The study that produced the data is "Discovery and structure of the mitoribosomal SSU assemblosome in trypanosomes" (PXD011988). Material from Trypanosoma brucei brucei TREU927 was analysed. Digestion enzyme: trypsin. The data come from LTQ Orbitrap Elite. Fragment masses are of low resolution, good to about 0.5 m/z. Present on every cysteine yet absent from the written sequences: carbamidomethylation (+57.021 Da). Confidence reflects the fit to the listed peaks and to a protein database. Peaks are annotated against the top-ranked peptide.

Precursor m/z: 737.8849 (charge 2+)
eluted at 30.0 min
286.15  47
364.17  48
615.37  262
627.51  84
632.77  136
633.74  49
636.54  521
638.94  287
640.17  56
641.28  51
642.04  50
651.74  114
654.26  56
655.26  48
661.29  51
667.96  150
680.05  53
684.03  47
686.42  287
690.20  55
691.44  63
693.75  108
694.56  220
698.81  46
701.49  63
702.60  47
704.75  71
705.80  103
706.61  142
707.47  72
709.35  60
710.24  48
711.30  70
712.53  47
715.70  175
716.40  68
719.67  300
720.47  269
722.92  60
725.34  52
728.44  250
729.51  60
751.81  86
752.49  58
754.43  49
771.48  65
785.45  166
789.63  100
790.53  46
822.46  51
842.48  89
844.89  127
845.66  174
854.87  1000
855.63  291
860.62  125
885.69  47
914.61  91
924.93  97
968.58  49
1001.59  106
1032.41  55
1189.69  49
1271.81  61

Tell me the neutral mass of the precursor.
That works out to 1473.755 Da: (m/z − 1.00728) × 2.

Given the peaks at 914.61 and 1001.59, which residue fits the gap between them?
A residue mass of 87.03, that of serine (S), matches the observed gap of 86.98.

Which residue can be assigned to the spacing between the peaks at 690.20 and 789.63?
With a residue mass of 99.07, valine (V) matches the gap of 99.43.

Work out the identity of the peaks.
615.37: y5; 686.42: y6 +A; 785.45: y7 +V; 914.61: y8 +E; 1001.59: y9 +S; 1189.69: y11 +ST; 286.15: b3 +TAL; 690.20: b7; 789.63: b8 +V; 860.62: b9 +A; 771.48: b8-H2O; 842.48: b9-H2O; 790.53: b8 isotope

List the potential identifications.
1. TALSTSEVAPELEK (confidence 0.99)

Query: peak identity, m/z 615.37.
What appears at m/z 615.37 is y5, namely the last 5 residues (PELEK), charge 1+.

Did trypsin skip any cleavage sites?
Missed cleavages: none.